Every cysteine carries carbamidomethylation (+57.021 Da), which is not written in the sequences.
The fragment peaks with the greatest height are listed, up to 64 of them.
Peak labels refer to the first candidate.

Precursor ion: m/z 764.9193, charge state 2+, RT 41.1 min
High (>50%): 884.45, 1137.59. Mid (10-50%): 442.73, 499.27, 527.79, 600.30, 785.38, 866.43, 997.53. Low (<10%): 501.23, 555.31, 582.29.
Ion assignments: [(442.73, "b10(2+)"), (499.27, "b11(2+)"), (582.29, "b6-H2O"), (600.30, "b6"), (785.38, "b9"), (866.43, "b10-H2O"), (884.45, "b10"), (997.53, "b11"), (1137.59, "b13-H2O")]
Match: (fo)-EGGKTVGAGVIGTILE (25%) / EGGKT(fo)VGAGVIGTILE (10%) / another sequence or form (65%)
These differ only in where the modification sits.

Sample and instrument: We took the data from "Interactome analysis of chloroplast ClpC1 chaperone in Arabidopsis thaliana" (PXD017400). Source species: Arabidopsis thaliana. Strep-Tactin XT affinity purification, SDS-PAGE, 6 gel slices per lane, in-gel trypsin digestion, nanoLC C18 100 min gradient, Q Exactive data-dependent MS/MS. Recorded for this sample: material: rosette leaf, StrepTactin affinity eluate. Protein cleavage by trypsin. Instrument used: Q Exactive.